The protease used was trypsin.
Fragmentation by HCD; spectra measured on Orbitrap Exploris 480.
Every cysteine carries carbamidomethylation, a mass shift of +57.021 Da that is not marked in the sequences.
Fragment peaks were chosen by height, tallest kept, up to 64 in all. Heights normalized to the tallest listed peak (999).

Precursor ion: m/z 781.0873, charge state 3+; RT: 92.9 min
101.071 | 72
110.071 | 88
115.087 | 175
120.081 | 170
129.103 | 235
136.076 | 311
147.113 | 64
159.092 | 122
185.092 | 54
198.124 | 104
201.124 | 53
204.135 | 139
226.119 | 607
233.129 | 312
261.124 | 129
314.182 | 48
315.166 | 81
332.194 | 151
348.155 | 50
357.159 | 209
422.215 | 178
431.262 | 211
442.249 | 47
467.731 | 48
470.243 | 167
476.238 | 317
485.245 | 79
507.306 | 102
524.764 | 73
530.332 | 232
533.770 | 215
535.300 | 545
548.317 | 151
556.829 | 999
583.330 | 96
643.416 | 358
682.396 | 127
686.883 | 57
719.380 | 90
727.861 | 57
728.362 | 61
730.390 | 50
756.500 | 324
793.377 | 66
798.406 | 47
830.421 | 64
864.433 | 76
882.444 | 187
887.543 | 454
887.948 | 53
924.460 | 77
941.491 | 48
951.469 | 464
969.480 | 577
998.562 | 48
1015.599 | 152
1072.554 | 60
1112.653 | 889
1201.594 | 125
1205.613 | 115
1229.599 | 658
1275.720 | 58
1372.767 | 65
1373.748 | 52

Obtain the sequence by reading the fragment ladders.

Neutral mass 2340.240 Da (precursor m/z 781.0873, 3+).

Beginning at water plus a proton (19.018), read the y ions from the C-terminus:
y1 147.113: +128.095 = K
y2 204.135: +57.022 = G
y3 332.194: +128.059 = Q
y4 431.262: +99.068 = V
y5 530.332: +99.070 = V
y6 643.416: +113.084 = L/I
y7 756.500: +113.084 = L/I
y8 887.543: +131.043 = M
y9 1015.599: +128.056 = Q
y10 1112.653: +97.054 = P
y11 1275.720: +163.067 = Y
y12 1372.767: +97.047 = P
Mass difference, last y ion to MH+: 968.48 = an unassigned stretch

Reading from the N-terminal end, the b series starts at a proton (1.007):
b 422.215: +421.208 = an unassigned stretch
b 535.300: +113.085 = L/I
b 719.380: +184.080 = perhaps P + S (order unknown)
b 882.444: +163.064 = Y
b 969.480: +87.036 = S
b 1229.599: +260.119 = perhaps L/I + M(+15.99), or P + Y (order unknown)

Reading, N- to C-terminus: <421.208>L<184.080>YSPYPQMLLVVQGK (unresolved stretches are given as masses). Leu and Ile weigh the same, so both are written L.

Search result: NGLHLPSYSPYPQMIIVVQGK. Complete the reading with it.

NGLH accounts for the 421.208 gap (calc. 421.207).
PS accounts for the 184.080 gap (calc. 184.085).
The peptide's calculated mass is 2340.230 Da.

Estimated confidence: firm, 99%
Matched peaks:
147.113 → y1
204.135 → y2
332.194 → y3
431.262 → y4
530.332 → y5
643.416 → y6
756.500 → y7
887.543 → y8
1015.599 → y9
1112.653 → y10
556.829 → y10^2+
1275.720 → y11
1372.767 → y12
686.883 → y12^2+
422.215 → b4
535.300 → b5
719.380 → b7
882.444 → b8
969.480 → b9
485.245 → b9^2+
533.770 → b10^2+
1229.599 → b11
727.861 → b13^2+
793.377 → b14^2+
129.103 → y1-H2O
314.182 → y3-H2O
315.166 → y3-NH3
998.562 → y9-NH3
548.317 → y10-NH3^2+
864.433 → b8-H2O
951.469 → b9-H2O
476.238 → b9-H2O^2+
524.764 → b10-H2O^2+
507.306 → a5
941.491 → a9
185.092 → PS internal
198.124 → PQ-CO internal
226.119 → PQ internal
233.129 → PY-CO internal
261.124 → PY internal
348.155 → PSY internal
357.159 → PQM internal
470.243 → PQMI internal
583.330 → PQMII internal
682.396 → PQMIIV internal
101.071 → immonium Q
110.071 → immonium H
136.076 → immonium Y
728.362 → b13^2+ iso1